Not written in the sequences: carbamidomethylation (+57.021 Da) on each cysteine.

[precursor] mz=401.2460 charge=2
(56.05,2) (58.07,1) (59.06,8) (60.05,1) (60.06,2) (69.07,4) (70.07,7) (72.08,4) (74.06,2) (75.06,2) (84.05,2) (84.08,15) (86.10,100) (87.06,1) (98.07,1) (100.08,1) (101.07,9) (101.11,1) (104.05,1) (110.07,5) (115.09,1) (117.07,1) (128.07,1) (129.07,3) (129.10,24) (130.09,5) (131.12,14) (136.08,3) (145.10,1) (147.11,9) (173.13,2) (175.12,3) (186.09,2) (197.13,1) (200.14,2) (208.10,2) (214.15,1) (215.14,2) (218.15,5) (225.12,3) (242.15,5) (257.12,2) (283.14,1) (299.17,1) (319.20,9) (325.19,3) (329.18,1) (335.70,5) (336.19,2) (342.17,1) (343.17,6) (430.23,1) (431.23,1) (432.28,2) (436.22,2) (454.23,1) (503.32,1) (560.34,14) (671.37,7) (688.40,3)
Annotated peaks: y1 = 147.11, y2 = 218.15, y3 = 319.20, y4 = 432.28, y5 = 503.32, y6 = 560.34, y7 = 688.40, b2 = 242.15, b3 = 299.17, y1-H2O = 129.10, y1-NH3 = 130.09, y2-H2O = 200.14, y7-NH3 = 671.37, y7-H2O^2 = 335.70, y7-NH3^2 = 336.19, b2-NH3 = 225.12, a2 = 214.15, internal GA = 129.07, internal QG = 186.09, internal IT-H2O = 197.13, internal IT = 215.14, internal QGA = 257.12, imm T = 74.06, imm Q-NH3 = 84.05, imm K-NH3 = 84.08, imm L/I = 86.10, imm Q = 101.07, imm K = 101.11
Interpretation: IQGAITAK (prob. 0.99)
Mods: none | Mass error: +2.3 ppm | Intensity explained: 73% | Bonds covered: 7 of 7 | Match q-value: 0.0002 | Protein's organism: Anaerostipes caccae | Neutral mass: 800.477 Da | Order not shown by the fragments: none

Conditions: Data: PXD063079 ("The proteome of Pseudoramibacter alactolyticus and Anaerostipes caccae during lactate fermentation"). Species in the dataset: Anaerostipes caccae and Pseudoramibacter alactolyticus. Sample conditions: material: cells; time: mid-exponential phase. Cleavage enzyme: trypsin. These are HCD spectra acquired on Q Exactive.